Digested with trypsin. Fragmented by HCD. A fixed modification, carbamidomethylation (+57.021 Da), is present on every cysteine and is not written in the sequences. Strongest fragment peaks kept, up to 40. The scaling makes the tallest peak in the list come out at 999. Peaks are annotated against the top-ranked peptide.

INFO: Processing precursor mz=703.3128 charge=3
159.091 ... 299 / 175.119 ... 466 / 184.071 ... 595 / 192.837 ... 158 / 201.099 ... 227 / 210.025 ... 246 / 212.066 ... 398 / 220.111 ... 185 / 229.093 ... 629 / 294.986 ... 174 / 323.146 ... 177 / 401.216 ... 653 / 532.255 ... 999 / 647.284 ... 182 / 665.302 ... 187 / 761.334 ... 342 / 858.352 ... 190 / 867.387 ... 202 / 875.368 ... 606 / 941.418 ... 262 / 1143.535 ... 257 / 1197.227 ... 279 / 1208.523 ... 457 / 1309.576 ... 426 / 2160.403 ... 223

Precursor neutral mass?
2106.917 Da, i.e. (m/z − 1.00728) × 3.

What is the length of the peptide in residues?
It has 18 residues.

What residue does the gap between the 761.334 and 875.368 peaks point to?
Gap of 114.034 observed, consistent with residue mass 114.043 for asparagine (N).

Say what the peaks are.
{"175.119": "y1+ +R", "401.216": "y3+ +PE", "532.255": "y4+ +M", "647.284": "y5+ +D", "761.334": "y6+ +N", "875.368": "y7+ +N", "1208.523": "y10+ +GYL", "1309.576": "y11+ +T", "229.093": "b2+ +NN", "858.352": "y7-NH3+", "212.066": "b2-NH3+", "665.302": "b12-H2O++", "201.099": "a2+", "323.146": "internal NAH"}

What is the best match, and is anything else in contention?
1. NNFTNAHTGYLNNDMPER | 99%

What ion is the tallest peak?
The signal at m/z 532.255 is annotated y4+: the last 4 residues (MPER), charge 1+.

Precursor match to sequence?
Computed m/z 703.3132, giving -0.6 ppm error.

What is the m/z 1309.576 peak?
That's y11+ at m/z 1309.576, in other words the last 11 residues (TGYLNNDMPER), charge 1+.

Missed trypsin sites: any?
No missed cleavages.